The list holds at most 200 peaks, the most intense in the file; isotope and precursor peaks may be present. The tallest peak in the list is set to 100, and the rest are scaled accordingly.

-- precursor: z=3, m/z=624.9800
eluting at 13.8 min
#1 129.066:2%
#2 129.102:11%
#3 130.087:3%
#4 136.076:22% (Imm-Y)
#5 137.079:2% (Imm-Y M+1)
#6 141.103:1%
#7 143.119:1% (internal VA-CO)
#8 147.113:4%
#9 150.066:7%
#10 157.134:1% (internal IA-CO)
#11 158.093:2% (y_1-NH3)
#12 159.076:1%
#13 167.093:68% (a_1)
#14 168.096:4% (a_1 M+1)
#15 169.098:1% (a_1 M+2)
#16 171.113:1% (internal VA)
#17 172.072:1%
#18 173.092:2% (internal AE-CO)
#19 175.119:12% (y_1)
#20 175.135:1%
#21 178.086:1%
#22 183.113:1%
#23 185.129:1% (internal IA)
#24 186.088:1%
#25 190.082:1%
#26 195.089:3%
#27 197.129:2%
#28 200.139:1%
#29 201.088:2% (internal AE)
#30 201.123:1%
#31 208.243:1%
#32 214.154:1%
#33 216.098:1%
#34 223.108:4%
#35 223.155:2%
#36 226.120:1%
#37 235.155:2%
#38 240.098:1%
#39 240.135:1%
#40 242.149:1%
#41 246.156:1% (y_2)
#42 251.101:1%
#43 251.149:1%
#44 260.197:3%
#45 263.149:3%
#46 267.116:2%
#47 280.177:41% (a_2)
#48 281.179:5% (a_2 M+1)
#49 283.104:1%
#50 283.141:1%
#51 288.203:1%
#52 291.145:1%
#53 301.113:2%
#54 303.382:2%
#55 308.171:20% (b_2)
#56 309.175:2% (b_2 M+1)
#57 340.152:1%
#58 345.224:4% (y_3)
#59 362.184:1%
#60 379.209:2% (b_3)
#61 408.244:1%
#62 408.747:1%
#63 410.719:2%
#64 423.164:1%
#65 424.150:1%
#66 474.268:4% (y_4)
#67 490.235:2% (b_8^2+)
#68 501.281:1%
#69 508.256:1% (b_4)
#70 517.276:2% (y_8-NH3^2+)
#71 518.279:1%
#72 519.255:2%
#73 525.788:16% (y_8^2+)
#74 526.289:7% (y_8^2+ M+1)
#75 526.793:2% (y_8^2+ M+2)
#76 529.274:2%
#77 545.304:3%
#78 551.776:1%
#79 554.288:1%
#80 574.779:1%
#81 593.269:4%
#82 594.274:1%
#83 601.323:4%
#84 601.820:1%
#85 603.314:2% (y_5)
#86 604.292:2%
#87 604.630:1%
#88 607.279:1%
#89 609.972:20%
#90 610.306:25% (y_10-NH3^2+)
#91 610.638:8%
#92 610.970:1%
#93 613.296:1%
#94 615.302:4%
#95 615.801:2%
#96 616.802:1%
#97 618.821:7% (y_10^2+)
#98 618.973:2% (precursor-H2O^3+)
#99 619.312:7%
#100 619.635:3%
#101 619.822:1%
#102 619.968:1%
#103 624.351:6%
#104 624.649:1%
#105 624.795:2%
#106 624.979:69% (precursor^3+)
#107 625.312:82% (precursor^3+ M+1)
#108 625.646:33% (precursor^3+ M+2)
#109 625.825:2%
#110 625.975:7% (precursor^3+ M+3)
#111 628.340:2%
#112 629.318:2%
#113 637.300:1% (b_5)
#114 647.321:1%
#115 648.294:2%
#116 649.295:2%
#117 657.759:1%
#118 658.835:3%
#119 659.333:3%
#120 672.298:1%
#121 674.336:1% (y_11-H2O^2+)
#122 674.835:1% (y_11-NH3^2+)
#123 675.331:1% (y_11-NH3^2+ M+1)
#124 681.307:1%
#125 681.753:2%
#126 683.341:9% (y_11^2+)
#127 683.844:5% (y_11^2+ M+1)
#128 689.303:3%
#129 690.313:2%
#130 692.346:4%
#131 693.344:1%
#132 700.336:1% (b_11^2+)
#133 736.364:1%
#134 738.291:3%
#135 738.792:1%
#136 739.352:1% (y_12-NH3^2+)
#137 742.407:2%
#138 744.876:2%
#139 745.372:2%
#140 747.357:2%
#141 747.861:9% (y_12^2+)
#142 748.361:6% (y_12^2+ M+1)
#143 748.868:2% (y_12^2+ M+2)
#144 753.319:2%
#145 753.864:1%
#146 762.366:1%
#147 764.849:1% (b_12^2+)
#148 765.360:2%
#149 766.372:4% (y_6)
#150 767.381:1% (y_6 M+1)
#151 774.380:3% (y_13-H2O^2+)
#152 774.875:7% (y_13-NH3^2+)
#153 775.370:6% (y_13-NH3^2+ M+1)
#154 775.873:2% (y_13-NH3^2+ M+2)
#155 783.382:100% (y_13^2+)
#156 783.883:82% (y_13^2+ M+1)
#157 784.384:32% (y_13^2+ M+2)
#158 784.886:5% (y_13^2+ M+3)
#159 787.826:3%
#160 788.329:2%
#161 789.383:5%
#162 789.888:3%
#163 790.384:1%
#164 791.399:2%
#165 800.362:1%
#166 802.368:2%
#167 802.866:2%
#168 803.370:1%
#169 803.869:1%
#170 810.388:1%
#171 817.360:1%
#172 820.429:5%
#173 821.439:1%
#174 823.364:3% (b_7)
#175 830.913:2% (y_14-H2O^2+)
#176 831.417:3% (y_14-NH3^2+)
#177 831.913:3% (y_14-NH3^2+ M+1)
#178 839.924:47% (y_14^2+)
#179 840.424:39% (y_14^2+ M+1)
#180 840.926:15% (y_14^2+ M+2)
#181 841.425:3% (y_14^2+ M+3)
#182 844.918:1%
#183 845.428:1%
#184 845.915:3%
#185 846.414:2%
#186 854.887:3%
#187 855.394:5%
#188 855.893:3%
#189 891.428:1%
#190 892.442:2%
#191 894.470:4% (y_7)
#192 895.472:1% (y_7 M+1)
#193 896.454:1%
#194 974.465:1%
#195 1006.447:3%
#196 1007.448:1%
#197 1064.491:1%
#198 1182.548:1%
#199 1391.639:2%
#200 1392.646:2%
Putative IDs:
#1 H[Carbamidomethyl]IAEEADRKYEEVAR: 55%
#2 [Carbamidomethyl]-HIAEEADRKYEEVAR: 35%
The site of the modification is ambiguous.
Observed mass: 1871.918 Da

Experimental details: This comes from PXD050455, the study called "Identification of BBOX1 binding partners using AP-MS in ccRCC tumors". Organism: Homo sapiens. Recorded for this sample: material: cell-derived xenograft tumor; extract: HA-agarose immunoprecipitate, tryptic digest. Digestion: trypsin. How were the spectra acquired? On Q Exactive HF, using HCD.